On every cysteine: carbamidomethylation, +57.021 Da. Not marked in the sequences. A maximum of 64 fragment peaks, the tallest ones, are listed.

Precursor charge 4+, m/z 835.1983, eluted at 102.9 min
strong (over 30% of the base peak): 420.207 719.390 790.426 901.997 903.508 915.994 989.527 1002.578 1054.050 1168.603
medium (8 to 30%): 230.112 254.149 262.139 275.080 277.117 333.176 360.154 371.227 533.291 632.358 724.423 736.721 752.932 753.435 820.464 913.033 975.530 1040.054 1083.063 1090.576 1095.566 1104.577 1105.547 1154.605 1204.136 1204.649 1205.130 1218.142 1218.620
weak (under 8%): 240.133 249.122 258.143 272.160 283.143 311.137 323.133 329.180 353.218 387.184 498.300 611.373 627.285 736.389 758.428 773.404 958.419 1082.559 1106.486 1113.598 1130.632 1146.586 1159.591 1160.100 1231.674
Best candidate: LIDRPLRPLFPEGYYFETQVIASVLSADK (almost certain, 99%)
Modified residues: none; Molecular formula: C156H241N37O44; Explained intensity: 72%; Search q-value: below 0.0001; Protein: Polyribonucleotide nucleotidyltransferase (pnp, A0A0K2GJQ2); Residues: 92-120; Taxon: Nitrospira moscoviensis; Precursor neutral mass: 3336.764 Da; Stretches of unproven order: L1-R4, P5-F10, P11-E12, D28-K29
Peak labels: 262.139 (y(2)), 333.176 (y(3)), 420.207 (y(4)), 533.291 (y(5)), 632.358 (y(6)), 719.390 (y(7)), 790.426 (y(8)), 903.508 (y(9)), 1002.578 (y(10)), 1130.632 (y(11)), 1231.674 (y(12)), 498.300 (b(4)), 611.373 (b(10)++), 724.423 (b(12)++), 752.932 (b(13)++), 915.994 (b(15)++), 989.527 (b(16)++), 1054.050 (b(17)++), 1104.577 (b(18)++), 736.721 (b(18)+++), 1168.603 (b(19)++), 1218.142 (b(20)++), 258.143 (y(5)-H2O++), 773.404 (y(8)-NH3), 1095.566 (b(18)-H2O++), 1159.591 (b(19)-H2O++), 230.112 (int. TQ), 249.122 (int. FE-CO), 254.149 (int. IAS-H2O), 272.160 (int. IAS), 277.117 (int. FE), 283.143 (int. YF-CO), 311.137 (int. YF), 329.180 (int. TQV), 371.227 (int. VIAS), 387.184 (int. LSAD), 753.435 (b(13)++ isotope), 1160.100 (b(19)-H2O++ isotope)

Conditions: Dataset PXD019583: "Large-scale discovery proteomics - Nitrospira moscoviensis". The sample material stems from Nitrospira moscoviensis. The sample: run type: fraction series; strain: M-1; genome: NZ_CP011801.1; material: cells; medium: NOB mineral salts medium with nitrite; setting: membrane bioreactor, steady state; extract: soluble protein fraction, high pH reversed-phase fractionated; fraction: high pH fraction 8. Digestion of the proteins employed trypsin. MS used: Q Exactive.